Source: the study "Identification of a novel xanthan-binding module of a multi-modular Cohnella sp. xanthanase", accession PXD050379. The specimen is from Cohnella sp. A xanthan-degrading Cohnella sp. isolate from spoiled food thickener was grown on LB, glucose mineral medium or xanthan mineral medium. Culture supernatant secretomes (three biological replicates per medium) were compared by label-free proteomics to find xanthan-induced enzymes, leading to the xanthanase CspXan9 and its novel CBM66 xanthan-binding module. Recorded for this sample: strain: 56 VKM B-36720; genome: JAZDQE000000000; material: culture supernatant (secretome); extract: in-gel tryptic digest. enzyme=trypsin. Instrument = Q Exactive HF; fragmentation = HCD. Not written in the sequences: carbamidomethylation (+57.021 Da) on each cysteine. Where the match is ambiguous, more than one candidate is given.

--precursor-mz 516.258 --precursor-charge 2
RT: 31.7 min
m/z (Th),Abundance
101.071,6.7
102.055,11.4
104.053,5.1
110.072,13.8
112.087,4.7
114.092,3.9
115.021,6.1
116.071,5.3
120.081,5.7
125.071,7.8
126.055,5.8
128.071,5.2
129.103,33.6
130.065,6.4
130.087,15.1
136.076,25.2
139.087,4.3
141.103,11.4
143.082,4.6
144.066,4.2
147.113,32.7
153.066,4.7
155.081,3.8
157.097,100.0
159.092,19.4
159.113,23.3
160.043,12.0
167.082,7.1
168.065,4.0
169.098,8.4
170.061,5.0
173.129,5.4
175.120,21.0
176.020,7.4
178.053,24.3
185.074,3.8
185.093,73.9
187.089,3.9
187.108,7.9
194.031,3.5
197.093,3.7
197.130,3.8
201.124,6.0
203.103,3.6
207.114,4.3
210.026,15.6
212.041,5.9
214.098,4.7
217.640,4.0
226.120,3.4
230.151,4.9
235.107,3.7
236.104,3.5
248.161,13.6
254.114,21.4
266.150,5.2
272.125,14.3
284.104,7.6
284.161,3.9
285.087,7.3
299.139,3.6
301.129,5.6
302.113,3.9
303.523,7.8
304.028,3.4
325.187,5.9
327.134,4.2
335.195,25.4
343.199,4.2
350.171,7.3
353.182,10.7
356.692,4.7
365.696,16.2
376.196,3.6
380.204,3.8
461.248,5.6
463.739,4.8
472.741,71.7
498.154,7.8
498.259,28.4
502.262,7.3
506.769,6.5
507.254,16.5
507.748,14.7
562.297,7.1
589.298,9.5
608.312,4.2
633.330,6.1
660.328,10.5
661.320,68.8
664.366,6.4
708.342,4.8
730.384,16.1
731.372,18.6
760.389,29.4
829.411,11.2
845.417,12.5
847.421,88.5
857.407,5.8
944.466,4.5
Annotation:
147.113 y1
248.161 y2
335.195 y3
498.259 y4
661.320 y5
760.389 y6
847.421 y7
944.466 y8
472.741 y8 2+
185.093 b2
272.125 b3
129.103 y1-H2O
130.087 y1-NH3
230.151 y2-H2O
829.411 y7-H2O
463.739 y8-H2O 2+
167.082 b2-H2O
254.114 b3-H2O
353.182 b4-H2O
157.097 a2
507.254 precursor-H2O 2+
507.748 precursor-NH3 2+
159.113 int SV-CO
169.098 int SV-H2O
187.108 int SV
266.150 int PSV-H2O
284.161 int PSV
299.139 int YY-CO
327.134 int YY
350.171 int SVY
136.076 Imm-Y
Assignment: SPSVYYSTK
How sure: 0.99
PTMs: none
Theoretical neutral mass: 1030.4971 Da
Explained intensity: 61%
Source protein: DNA-directed RNA polymerase subunit beta (rpoB, A0ABT6T956)
Protein positions: 140-148
Observed mass: 1030.501 Da